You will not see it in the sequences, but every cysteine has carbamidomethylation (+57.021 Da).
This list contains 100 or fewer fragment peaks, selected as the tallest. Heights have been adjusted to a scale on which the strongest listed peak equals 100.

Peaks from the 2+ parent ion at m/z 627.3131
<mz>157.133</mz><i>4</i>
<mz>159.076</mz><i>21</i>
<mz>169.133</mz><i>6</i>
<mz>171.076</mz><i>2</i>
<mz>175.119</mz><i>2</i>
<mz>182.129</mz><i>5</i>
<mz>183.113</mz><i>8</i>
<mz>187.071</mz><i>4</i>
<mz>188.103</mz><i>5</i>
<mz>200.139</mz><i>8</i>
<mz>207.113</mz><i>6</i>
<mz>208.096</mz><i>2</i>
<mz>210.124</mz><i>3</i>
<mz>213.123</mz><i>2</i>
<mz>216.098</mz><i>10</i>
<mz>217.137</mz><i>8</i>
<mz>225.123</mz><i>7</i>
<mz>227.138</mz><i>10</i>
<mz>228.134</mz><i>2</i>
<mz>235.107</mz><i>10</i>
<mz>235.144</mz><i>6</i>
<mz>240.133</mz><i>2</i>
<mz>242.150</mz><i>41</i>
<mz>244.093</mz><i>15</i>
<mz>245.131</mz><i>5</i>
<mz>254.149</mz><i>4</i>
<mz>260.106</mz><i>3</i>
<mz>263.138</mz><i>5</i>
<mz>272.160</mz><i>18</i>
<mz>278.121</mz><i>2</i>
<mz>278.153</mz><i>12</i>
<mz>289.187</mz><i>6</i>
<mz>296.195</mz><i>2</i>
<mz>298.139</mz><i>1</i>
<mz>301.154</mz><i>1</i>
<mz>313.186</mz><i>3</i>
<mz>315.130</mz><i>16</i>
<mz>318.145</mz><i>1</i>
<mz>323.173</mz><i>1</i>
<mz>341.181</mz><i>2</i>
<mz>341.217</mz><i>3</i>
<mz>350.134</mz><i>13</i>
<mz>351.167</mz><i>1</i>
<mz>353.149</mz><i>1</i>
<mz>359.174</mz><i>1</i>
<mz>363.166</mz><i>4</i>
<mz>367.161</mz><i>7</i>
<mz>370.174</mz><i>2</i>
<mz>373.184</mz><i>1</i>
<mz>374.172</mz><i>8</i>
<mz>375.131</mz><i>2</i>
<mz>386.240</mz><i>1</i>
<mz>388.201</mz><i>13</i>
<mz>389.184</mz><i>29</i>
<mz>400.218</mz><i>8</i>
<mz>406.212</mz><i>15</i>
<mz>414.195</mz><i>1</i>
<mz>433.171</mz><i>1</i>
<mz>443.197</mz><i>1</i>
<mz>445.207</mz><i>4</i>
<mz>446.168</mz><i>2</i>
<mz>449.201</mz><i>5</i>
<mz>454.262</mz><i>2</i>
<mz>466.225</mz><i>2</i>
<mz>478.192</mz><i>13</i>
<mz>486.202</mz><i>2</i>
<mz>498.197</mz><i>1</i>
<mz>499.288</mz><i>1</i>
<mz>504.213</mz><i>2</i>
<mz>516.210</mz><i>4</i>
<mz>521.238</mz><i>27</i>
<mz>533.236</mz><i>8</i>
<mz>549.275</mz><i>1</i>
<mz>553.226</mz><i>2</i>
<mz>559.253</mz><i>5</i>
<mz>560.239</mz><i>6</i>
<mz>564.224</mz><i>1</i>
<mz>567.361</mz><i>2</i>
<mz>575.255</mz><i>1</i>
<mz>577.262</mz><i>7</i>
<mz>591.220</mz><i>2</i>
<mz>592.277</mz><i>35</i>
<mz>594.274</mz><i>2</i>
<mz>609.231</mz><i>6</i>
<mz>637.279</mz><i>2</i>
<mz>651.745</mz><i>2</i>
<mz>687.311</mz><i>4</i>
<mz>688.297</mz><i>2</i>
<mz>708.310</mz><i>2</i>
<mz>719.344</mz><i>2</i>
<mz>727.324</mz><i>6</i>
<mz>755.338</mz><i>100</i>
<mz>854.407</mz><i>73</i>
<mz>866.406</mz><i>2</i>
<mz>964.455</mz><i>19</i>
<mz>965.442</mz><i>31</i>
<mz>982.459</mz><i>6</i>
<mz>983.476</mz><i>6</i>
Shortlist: {"SALQVYADQMK": "very strong, 99%"}
Modifications: none
Molecular formula: C54H88N14O18S
Calculated monoisotopic mass: 1252.6122 Da
Order taken from the database: S1-A2, M10-K11
Assigned peaks:
755.338  y6
854.407  y7
242.150  int(LQ)
592.277  y5
965.442  y8-17
389.184  y3-17
521.238  y4
159.076  b2
964.455  y8-18
272.160  b3
315.130  int(ADQ)
406.212  y3
244.093  int(DQ)
388.201  y3-18
350.134  int(YAD)
478.192  int(YADQ)
278.153  y2
216.098  int(DQ-28)
235.107  int(YA)
400.218  b4
200.139  int(QV-28)
982.459  y8
207.113  int(YA-28)
235.144  int(VY-28)
263.138  int(VY)
449.201  int(VYAD)
254.149  b3-18
187.071  int(AD)
260.106  int(QM)
341.217  int(LQV)
313.186  int(ALQ)
228.134  int(QV)
504.213  y4-17
446.168  int(ADQM)
375.131  int(DQM)
499.288  b5

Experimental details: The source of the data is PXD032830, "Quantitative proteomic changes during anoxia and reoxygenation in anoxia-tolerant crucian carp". Tissue lysis, acetone precipitation, reduction and alkylation, trypsin digestion, ZipTip C18 cleanup; nano-LC on a 50 cm PepMap C18 column with a Q Exactive, data-dependent top-10 HCD, label-free quantification. Recorded for this sample: organism: Carassius carassius. Peptides were generated by digestion with trypsin. Instrument of acquisition: Q Exactive.